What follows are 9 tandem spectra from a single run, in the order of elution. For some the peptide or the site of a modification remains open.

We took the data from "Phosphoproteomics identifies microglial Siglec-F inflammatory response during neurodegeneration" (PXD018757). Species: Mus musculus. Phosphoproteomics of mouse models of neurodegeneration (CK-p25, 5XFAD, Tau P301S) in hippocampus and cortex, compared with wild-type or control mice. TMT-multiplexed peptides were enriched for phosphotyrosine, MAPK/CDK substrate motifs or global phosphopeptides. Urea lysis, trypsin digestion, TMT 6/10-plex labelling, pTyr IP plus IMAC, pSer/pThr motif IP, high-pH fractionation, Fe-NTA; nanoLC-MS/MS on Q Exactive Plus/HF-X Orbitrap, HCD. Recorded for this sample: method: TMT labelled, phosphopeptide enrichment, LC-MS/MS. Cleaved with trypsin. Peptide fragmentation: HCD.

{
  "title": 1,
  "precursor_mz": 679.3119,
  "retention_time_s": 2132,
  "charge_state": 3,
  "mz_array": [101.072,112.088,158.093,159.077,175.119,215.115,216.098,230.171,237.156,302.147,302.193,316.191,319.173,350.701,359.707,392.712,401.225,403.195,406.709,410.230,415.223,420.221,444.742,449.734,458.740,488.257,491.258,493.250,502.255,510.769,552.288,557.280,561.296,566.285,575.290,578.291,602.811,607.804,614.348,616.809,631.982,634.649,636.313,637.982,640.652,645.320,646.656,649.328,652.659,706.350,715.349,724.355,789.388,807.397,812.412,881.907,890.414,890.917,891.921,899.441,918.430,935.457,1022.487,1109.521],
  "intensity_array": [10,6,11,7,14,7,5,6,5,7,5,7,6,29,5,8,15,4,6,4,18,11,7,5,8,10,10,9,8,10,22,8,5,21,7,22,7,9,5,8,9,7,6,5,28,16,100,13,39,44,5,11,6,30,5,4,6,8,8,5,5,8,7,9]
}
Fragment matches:
646.656: parent-H3PO4³⁺
706.350: y8
807.397: y9
350.701: b5-H3PO4²⁺
578.291: y6
566.285: b9-H3PO4²⁺
415.223: b6-H3PO4²⁺
645.320: b11-H3PO4²⁺
175.119: y1
649.328: y7
158.093: y1-NH3
420.221: y4
724.355: b13-H3PO4²⁺
101.072: immonium Q
491.258: y5
1109.521: y12
458.740: b7-H3PO4²⁺
616.809: b10-H3PO4²⁺
935.457: y10
502.255: b8-H3PO4²⁺
302.147: y3-NH3
159.077: TG internal
1022.487: y11
316.191: b4²⁺
215.115: y2-NH3
789.388: y9-H2O
112.088: immonium R-NH3
230.171: tag ion
319.173: y3
614.348: b4-NH3
237.156: b2²⁺
918.430: y10-NH3
216.098: SQ internal
403.195: y4-NH3
Possible peptides:
* (tmt)-SRTGS(ph)ESSQTGASATSGR - 0.95

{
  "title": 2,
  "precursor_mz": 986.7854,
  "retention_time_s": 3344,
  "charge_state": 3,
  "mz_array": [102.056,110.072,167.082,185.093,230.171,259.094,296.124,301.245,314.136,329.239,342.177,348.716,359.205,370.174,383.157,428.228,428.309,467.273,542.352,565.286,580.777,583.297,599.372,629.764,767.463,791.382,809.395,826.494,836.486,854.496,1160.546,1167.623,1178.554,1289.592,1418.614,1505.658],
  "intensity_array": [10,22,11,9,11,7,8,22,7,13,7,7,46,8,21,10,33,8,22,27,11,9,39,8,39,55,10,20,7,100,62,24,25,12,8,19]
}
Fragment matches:
854.496: b7
1160.546: y11-H3PO4
791.382: y7-H3PO4
359.205: y3
599.372: b4
767.463: b6
428.309: b2
565.286: y5-H3PO4
1167.623: b10
542.352: b3
110.072: immonium H
301.245: a1
1505.658: y14-H3PO4
329.239: b1
1289.592: y12-H3PO4
230.171: tag ion
167.082: SP-H2O internal
580.777: y11-H3PO4²⁺
428.228: y4-H3PO4
102.056: immonium E
185.093: SP internal
629.764: y11²⁺
296.124: PSE-H2O internal
370.174: PGSQ internal
314.136: PSE internal
836.486: b7-H2O
342.177: y3-NH3
259.094: EE internal
Possible peptides:
* (tmt)-VVNGPASPSESTSEEPGSQPEHS(ph)PSR - 0.98

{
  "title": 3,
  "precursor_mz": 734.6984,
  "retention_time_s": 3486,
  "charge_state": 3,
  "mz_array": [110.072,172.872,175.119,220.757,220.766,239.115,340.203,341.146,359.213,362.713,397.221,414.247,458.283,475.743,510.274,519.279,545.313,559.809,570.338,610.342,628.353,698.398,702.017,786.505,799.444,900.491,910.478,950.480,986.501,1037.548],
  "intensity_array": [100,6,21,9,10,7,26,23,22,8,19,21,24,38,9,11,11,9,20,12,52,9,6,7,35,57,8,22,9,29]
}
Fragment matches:
110.072: immonium H
900.491: y9
628.353: b4-H3PO4
799.444: y8
1037.548: y10
458.283: b2
341.146: PQD internal
359.213: b1
175.119: y1
414.247: y4
570.338: y6
397.221: y4-NH3
545.313: b3
519.279: y10²⁺
698.398: y7
559.809: y11-H2O²⁺
510.274: y10-H2O²⁺
239.115: HT internal
Possible peptides:
* (tmt)-EVST(ph)PQDVHTTQGVPAAR - 0.95

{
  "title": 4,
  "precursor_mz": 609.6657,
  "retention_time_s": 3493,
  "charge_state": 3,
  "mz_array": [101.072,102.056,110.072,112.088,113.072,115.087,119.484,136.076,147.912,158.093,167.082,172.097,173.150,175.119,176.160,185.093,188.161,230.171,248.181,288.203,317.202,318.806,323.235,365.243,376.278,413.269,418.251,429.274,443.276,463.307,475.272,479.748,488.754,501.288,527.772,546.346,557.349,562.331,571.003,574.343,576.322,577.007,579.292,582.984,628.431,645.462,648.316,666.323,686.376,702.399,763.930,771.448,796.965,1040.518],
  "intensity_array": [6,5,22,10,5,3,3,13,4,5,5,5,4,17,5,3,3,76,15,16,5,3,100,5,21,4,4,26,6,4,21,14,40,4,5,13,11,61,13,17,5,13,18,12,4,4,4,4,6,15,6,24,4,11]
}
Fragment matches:
323.235: y3²⁺
230.171: tag ion
429.274: y5²⁺
376.278: y1
475.272: b3
574.343: b4
702.399: b5
577.007: parent-H3PO4³⁺
546.346: a4
112.088: immonium R-NH3
101.072: immonium Q
317.202: b1
628.431: y3-NH3
645.462: y3
418.251: b2
Possible peptides:
* (tmt)-STGVQTS(ph)PDLRK(tmt) - 0.80
* (tmt)-STGVQT(ph)SPDLRK(tmt) - 0.15

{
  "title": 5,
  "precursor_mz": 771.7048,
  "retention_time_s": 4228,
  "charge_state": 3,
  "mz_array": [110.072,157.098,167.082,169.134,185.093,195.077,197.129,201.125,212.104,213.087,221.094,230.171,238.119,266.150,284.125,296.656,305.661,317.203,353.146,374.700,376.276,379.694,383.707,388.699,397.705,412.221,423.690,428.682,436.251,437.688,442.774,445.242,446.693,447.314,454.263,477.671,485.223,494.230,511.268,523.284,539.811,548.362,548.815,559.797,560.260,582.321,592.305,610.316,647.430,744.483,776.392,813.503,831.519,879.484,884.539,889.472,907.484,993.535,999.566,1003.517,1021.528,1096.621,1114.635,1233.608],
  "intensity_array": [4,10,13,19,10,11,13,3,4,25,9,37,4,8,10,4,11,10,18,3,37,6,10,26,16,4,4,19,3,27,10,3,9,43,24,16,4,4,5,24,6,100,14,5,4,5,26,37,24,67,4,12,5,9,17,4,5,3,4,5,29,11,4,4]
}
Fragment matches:
548.362: y3
744.483: y5
447.314: y2
230.171: tag ion
610.316: b4-H3PO4
376.276: y1
1021.528: b8-H3PO4
437.688: b6-H2O²⁺
213.087: PD internal
523.284: b3-H2O
647.430: y4
454.263: b2
169.134: PV-CO internal
884.539: y7-H3PO4
397.705: b6-H3PO4²⁺
548.815: y9-H3PO4²⁺
167.082: PS-H2O internal
197.129: PV internal
813.503: y6-H3PO4
305.661: b4-H3PO4²⁺
1096.621: y9-H3PO4
317.203: b1
185.093: PS internal
157.098: PS-CO internal
284.125: PDA internal
442.774: y7-H3PO4²⁺
446.693: b6²⁺
511.268: b8-H3PO4²⁺
907.484: b7-H3PO4
559.797: b9-H3PO4²⁺
494.230: b7-H2O²⁺
999.566: y8-H3PO4
212.104: NP internal
110.072: immonium H
412.221: PSLN internal
1233.608: b10-H3PO4
560.260: b8²⁺
201.125: SL internal
436.251: b2-H2O
Possible peptides:
* (tmt)-SHSS(ph)PSLNPDAS(ph)PVTAK(tmt) - 0.50
* (tmt)-SHS(ph)SPSLNPDAS(ph)PVTAK(tmt) - 0.45

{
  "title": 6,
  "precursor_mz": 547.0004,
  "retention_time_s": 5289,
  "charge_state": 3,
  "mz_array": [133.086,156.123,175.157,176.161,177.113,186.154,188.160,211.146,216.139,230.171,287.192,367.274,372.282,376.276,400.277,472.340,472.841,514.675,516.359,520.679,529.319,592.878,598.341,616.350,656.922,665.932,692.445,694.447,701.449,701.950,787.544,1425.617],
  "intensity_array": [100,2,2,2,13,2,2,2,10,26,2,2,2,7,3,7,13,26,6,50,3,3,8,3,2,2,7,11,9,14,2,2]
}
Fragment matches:
230.171: tag ion
598.341: b4-H3PO4
472.340: y4²⁺
376.276: y1
400.277: b2
529.319: b3
367.274: y2²⁺
287.192: b1
372.282: a2
Possible peptides:
* (tmt)-GLES(ph)PLK(tmt)K(tmt) - 0.90

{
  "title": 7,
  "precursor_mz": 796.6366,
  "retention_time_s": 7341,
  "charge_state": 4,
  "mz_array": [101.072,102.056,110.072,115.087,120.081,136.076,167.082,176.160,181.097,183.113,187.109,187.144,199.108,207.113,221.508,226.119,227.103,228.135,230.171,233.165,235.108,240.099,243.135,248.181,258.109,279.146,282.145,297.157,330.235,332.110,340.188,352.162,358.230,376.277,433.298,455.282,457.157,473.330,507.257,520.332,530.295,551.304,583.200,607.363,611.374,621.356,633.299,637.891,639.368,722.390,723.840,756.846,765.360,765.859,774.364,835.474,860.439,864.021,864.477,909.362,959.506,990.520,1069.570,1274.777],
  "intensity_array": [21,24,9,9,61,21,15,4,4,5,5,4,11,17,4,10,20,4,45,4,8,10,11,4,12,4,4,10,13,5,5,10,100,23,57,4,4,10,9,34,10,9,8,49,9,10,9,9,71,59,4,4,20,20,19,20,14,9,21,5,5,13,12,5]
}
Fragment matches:
358.230: b1
639.368: b4
120.081: immonium F
722.390: y5
433.298: y2
607.363: y4
230.171: tag ion
520.332: y3
102.056: immonium E
376.277: y1
864.477: b6
101.072: immonium Q
835.474: y6
227.103: PE internal
207.113: SF-CO internal
990.520: b8-H3PO4
330.235: a1
258.109: EQ internal
1069.570: y8
199.108: PE-CO internal
243.135: LE internal
240.099: EQ-H2O internal
226.119: PQ internal
621.356: b4-H2O
507.257: PPSPQ internal
611.374: a4
235.108: SF internal
332.110: DDT internal
187.109: VS internal
282.145: PPS internal
228.135: QV internal
457.157: PEDD internal
455.282: b2
Possible peptides:
* (tmt)-QPPSPQGS(ph)PEDDTLEQVSFLDSSGK(tmt) - 0.98

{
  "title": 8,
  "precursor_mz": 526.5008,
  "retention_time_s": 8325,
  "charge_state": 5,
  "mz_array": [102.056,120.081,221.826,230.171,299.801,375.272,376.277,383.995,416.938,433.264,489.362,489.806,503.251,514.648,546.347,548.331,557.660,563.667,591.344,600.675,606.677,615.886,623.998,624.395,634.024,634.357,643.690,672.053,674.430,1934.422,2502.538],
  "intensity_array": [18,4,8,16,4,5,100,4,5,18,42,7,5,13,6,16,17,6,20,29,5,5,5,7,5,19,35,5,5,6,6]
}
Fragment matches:
376.277: y1
489.362: y2
433.264: b3²⁺
102.056: immonium E
230.171: tag ion
624.395: b6²⁺
489.806: b4²⁺
546.347: b5²⁺
615.886: b6-NH3²⁺
Possible peptides:
* (tmt)-YK(tmt)DIIRQPS(ph)EEEIIK(tmt) - 0.90

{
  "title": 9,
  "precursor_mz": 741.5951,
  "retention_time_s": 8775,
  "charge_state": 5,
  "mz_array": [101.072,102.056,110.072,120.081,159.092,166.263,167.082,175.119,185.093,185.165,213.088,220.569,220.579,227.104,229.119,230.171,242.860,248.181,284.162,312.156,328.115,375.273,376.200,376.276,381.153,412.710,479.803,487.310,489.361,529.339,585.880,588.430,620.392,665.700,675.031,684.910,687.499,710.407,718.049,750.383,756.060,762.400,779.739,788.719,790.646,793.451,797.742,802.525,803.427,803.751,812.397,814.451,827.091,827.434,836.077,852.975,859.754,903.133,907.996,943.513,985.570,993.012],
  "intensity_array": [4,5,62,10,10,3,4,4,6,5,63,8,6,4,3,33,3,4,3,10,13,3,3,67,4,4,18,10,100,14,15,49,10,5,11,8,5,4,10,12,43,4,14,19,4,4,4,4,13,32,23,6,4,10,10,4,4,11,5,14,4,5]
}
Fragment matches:
489.361: y2
376.276: y1
213.088: DP internal
110.072: immonium H
588.430: y3
230.171: tag ion
812.397: b17³⁺
788.719: b16³⁺
479.803: b4²⁺
585.880: b6²⁺
529.339: b5²⁺
943.513: b13-H3PO4²⁺
328.115: DPD internal
750.383: b15³⁺
620.392: b7-H3PO4²⁺
487.310: K(tmt)E internal
836.077: b18³⁺
312.156: PDV internal
684.910: b8-H3PO4²⁺
185.093: DP-CO internal
687.499: y4
102.056: immonium E
907.996: b12-H3PO4²⁺
101.072: immonium Q
859.754: b19³⁺
802.525: y5
381.153: HQD internal
229.119: EV internal
Possible peptides:
* (tmt)-IK(tmt)EEVLS(ph)ESETEAHQDAAALDPDVVIK(tmt) - 0.95